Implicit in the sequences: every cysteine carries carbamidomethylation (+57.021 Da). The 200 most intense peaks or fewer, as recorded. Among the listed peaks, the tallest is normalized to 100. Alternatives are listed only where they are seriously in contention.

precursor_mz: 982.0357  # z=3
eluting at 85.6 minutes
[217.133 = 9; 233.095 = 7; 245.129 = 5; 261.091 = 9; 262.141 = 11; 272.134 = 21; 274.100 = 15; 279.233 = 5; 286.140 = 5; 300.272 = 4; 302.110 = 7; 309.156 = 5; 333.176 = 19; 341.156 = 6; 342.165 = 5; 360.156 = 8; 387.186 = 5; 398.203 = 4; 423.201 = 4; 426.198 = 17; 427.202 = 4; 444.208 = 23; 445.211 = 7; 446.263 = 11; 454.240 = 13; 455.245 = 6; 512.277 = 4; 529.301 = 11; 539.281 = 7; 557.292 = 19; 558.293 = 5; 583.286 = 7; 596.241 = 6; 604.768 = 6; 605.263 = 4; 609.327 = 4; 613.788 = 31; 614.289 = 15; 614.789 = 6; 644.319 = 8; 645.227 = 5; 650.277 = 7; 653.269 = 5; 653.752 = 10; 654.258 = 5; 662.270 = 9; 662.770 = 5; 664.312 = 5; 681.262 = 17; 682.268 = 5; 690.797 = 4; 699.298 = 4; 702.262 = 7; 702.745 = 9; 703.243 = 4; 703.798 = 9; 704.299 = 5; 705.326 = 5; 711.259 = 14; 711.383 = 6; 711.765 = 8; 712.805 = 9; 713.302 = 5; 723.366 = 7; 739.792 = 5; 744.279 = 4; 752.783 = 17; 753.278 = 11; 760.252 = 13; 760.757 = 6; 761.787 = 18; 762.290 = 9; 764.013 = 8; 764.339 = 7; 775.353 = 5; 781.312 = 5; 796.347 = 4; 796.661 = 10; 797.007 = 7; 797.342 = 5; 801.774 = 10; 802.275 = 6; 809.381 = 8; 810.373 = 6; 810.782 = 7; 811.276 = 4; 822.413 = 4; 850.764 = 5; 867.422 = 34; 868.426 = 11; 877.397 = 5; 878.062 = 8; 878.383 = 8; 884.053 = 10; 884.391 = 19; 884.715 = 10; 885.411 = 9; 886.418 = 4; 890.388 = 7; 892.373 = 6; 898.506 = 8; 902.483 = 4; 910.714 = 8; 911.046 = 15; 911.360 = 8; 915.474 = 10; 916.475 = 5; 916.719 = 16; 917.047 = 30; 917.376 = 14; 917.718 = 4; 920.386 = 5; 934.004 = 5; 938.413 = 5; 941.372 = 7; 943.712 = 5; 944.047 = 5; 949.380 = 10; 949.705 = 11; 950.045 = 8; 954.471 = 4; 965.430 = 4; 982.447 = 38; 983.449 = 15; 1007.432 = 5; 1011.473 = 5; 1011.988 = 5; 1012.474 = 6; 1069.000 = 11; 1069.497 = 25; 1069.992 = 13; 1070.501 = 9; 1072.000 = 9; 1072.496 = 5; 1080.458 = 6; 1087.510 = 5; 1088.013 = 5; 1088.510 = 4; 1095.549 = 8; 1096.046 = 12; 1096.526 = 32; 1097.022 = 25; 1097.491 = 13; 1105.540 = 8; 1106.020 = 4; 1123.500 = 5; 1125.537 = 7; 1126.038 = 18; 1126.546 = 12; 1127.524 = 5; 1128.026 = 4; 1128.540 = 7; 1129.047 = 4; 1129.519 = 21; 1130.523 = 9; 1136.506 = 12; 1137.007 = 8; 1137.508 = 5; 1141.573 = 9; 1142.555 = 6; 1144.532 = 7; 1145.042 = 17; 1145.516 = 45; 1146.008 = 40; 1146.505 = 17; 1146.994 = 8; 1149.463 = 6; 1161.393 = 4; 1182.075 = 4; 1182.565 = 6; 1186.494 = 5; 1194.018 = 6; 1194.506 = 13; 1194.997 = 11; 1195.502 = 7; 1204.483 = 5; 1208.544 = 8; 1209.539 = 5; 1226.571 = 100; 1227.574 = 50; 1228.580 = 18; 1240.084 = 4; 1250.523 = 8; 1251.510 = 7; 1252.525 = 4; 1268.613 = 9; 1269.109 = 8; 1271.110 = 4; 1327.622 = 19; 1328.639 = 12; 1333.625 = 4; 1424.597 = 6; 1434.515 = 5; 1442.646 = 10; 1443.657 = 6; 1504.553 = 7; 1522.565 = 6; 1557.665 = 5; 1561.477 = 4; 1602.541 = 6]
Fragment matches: 262.141 [y2+], 333.176 [y3+], 446.263 [y4+], 609.327 [y5+], 723.366 [y6+], 867.422 [y8+], 1129.519 [y10+], 1226.571 [y11+], 613.788 [y11++], 1327.622 [y12+], 664.312 [y12++], 1442.646 [y13+], 1557.665 [y14+], 272.134 [b2+], 681.262 [b5+], 965.430 [y9-NH3+], 341.156 [b3-H3PO4+], 454.240 [b4-H3PO4+], 583.286 [b5-H3PO4+], 711.383 [b6-H3PO4+], 920.386 [b7-H2O+], 645.227 [b10-H3PO4++], 702.745 [b11-H3PO4++], 760.252 [b12-H3PO4++], 810.782 [b13-H3PO4++], 850.764 [b13-H2O++], 653.269 [a5+], 949.380 [precursor-H3PO4+++], 360.156 [int(PFD)], 387.186 [int(EKE)], 455.245 [b4-H3PO4+ isotope], 614.289 [y11++ isotope], 614.789 [y11++ 2nd isotope], 682.268 [b5+ isotope], 703.243 [b11-H3PO4++ isotope], 760.757 [b12-H3PO4++ isotope], 811.276 [b13-H3PO4++ isotope], 868.426 [y8+ isotope], 1130.523 [y10+ isotope], 1227.574 [y11+ isotope], 1228.580 [y11+ 2nd isotope], 1443.657 [y13+ isotope]
Candidate: RDS(ph)LEKES(ph)S(ph)DDDTPFDGSNYLADK (prob. 98%)
Intensity explained: 29%
From protein: C-myc promoter-binding protein (DENND4A, Q7Z401)
Residues: 1091-1114
Neutral mass: 2943.085 Da

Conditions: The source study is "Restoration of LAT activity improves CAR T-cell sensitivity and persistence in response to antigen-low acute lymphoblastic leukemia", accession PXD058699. Sampled organism(s): Homo sapiens. Sample details: strain: Jurkat (CD22BBz CAR clone) co-incubated with NALM6; material: cells; time: 15 min co-incubation; extract: phosphopeptides (TiO2 and Fe-NTA enrichment); fraction: high pH fraction 5. Digestion of the proteins employed trypsin. Fragment spectra were generated by HCD and measured on Q Exactive HF-X.